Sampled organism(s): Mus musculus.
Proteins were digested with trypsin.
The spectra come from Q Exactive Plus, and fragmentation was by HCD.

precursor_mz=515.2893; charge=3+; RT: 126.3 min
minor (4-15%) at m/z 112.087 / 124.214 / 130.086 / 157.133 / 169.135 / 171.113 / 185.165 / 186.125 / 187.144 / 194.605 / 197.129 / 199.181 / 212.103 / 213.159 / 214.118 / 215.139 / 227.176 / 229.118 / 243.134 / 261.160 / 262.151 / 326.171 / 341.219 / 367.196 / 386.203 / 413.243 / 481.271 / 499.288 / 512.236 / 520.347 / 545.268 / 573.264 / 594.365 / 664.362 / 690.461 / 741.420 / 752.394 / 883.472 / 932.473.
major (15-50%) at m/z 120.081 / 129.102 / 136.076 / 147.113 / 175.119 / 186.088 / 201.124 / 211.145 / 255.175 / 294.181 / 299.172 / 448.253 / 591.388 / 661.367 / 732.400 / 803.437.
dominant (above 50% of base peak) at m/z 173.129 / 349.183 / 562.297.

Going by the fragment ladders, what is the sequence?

The precursor, m/z 515.2893 with charge state 3+, has neutral mass 1542.846 Da.

From a start of water plus a proton (19.018), the y ions read from the C-terminal end:
y1 175.119: +156.101 = R
y2 262.151: +87.032 = S
y3 349.183: +87.032 = S
y4 448.253: +99.070 = V
y5 562.297: +114.044 = N
y6 661.367: +99.070 = V
y7 732.400: +71.033 = A
y8 803.437: +71.037 = A
y9 932.473: +129.036 = E
Step from the final y ion to the whole peptide (MH+): 611.38 = an unassigned stretch

b ladder (N-terminus first), start = proton (1.007):
b2 201.124: +200.117 = possibly L/I + S, or T + V (order not shown)
b4 386.203: +185.079 = possibly A + N, or G + Q (order not shown)
b5 499.288: +113.085 = L/I
b7 741.420: +242.132 = possibly E + L/I, or K + N (order not shown)

Between the cleavages of b 499.288 and y 932.473, by the precursor mass: 113.10 = L/I

Result: [200.117][185.079]LLEAAVNVSSR, incomplete where a mass is shown. L stands for leucine or isoleucine, which have the same mass.

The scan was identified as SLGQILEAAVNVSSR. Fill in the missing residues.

200.117: SL, 200.116 by calculation
185.079: GQ, 185.080 by calculation
Calculated mass 1542.837 Da; observed 1542.846 Da.

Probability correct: 99%
Fragment assignments: 112.09 (imm R-NH3), 171.11 (int. LG), 173.13 (a2), 175.12 (y1), 186.09 (int. GQ), 186.13 (int. VN-CO), 199.18 (int. IL-CO), 201.12 (b2), 214.12 (int. VN), 215.14 (int. LE-CO), 227.18 (int. IL), 243.13 (int. LE), 262.15 (y2), 299.17 (int. LGQ), 349.18 (y3), 386.20 (b4), 448.25 (y4), 499.29 (b5), 545.27 (y5-NH3), 562.30 (y5), 594.37 (b6-H2O), 661.37 (y6), 732.40 (y7), 741.42 (b7), 803.44 (y8), 932.47 (y9)